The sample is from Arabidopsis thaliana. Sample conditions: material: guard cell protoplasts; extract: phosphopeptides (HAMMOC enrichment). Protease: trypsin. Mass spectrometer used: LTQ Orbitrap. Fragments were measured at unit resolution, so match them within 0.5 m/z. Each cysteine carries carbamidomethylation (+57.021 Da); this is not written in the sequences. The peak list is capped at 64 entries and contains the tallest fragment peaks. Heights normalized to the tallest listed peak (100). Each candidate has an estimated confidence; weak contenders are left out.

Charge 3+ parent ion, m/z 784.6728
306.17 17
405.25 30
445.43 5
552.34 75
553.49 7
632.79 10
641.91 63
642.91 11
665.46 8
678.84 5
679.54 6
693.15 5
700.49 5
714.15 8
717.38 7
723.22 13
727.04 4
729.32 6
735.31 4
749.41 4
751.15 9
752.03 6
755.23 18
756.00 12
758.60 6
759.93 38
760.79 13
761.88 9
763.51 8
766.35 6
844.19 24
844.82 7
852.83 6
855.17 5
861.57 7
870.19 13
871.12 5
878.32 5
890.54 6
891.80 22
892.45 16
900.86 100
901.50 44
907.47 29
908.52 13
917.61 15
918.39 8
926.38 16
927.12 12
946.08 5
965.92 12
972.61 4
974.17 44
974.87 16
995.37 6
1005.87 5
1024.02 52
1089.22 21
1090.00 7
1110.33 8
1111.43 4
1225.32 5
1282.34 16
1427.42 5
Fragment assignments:
900.86,b15++
552.34,y4+
641.91,b11++
1024.02,b17++
974.17,b16++
405.25,y3+
907.47,y7+
844.19,b14++
891.80,b15-H2O++
306.17,y2+
1282.34,b11+
908.52,y7+ isotope
723.22,b12++
632.79,b11-H2O++
665.46,y5+
1110.33,b9+
553.49,y4+ isotope
729.32,y12++
890.54,y7-NH3+
995.37,b8+
679.54,y11++
878.32,b7-H2O+
1225.32,b10+
1111.43,b9+ isotope
First choice: (ac)-MES(ph)PKSNVDDGYQNIFVMR
Match probability: 85%
Close rivals: (ac)-MESPKS(ph)NVDDGYQNIFVMR [10%]
The peaks do not settle the modification site.
Mods: acetylation on the N-terminus and phosphorylation on S3; Precursor mass error: +0.1 ppm; Explained intensity: 58%; Bond coverage: 10 of 18; Measured neutral mass: 2350.997 Da; Residues whose order the peaks leave open: M1-N7, Q13-N14, M18-R19